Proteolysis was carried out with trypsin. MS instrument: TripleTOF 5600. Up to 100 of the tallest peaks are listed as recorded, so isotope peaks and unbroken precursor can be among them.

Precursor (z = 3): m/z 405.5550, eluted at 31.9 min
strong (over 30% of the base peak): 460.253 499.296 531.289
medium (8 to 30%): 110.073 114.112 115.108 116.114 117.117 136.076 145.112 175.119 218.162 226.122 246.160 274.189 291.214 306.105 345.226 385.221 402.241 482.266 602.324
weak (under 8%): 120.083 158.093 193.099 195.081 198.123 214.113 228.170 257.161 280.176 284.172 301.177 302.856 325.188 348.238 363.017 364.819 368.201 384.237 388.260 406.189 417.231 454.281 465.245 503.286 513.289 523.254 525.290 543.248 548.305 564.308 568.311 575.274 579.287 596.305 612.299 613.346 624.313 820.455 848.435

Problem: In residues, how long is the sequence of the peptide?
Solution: 10 amino acid residues.

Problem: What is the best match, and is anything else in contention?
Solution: [iTRAQ4plex]-TVDAANPQVR
Estimated probability: 99%

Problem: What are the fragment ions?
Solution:
b(3): 460.25
y(4): 499.30
b(4): 531.29
tag reporter: 114.11
b(1): 246.16
tag reporter: 115.11
tag reporter: 116.11
tag reporter: 117.12
y(1): 175.12
y(3): 402.24
a(1): 218.16
y(2): 274.19
b(2): 345.23
b(5): 602.32
y(3)-NH3: 385.22
y(4)-NH3: 482.27
y(5): 613.35
y(1)-NH3: 158.09
internal-PQV: 325.19
y(2)-NH3: 257.16
y(3)-H2O: 384.24
y(5)-NH3: 596.31
b(4)-H2O: 513.29